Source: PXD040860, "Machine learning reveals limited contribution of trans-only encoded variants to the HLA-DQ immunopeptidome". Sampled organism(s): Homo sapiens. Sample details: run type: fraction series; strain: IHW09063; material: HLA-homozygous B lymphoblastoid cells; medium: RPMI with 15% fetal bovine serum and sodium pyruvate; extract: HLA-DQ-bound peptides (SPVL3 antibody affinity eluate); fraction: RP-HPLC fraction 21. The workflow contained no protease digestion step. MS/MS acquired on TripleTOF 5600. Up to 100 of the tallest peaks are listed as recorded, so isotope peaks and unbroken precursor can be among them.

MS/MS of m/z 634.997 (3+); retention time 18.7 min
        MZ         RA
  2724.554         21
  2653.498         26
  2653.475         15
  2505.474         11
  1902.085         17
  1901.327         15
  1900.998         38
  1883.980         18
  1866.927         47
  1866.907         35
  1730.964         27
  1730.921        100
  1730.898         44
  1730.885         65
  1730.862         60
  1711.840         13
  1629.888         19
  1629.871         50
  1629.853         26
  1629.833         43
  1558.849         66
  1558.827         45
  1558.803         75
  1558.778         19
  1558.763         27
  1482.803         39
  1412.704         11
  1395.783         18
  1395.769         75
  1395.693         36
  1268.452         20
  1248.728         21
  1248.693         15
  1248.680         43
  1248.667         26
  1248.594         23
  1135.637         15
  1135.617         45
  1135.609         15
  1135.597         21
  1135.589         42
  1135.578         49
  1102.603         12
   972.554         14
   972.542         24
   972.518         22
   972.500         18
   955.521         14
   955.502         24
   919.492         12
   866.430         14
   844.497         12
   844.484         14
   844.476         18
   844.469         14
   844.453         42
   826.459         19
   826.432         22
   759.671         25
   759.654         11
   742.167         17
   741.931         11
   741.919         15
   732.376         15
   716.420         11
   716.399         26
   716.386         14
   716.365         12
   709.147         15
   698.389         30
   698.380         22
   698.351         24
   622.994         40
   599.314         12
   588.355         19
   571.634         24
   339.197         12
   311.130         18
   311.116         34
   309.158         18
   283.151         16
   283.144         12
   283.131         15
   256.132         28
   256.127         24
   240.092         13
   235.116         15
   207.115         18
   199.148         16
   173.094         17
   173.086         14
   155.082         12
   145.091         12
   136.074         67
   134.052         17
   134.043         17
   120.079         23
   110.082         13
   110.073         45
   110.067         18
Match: ATTAYFLYQQQGRLDK
Conf.: secure, 99%
PTMs: none; Elemental formula: C86H131N23O26; Matched intensity: 25%; Bond coverage: 10 of 15; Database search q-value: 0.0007; Organism: Homo sapiens; Observed mass: 1901.969 Da; Order taken from the database: A1-T2, G12-K16
Ions assigned:
1395.769: y11
1558.803: y12
136.074: immonium Y
1730.885: y14
1629.833: y13
1135.589: y9
698.389: y6-18
716.399: y6
1248.667: y10
955.502: y8-17
256.127: b3-18
120.079: immonium F
698.380: y11^2+
972.518: y8
588.355: y5
826.459: y7-18
173.094: b2
844.469: y7
155.082: b2-18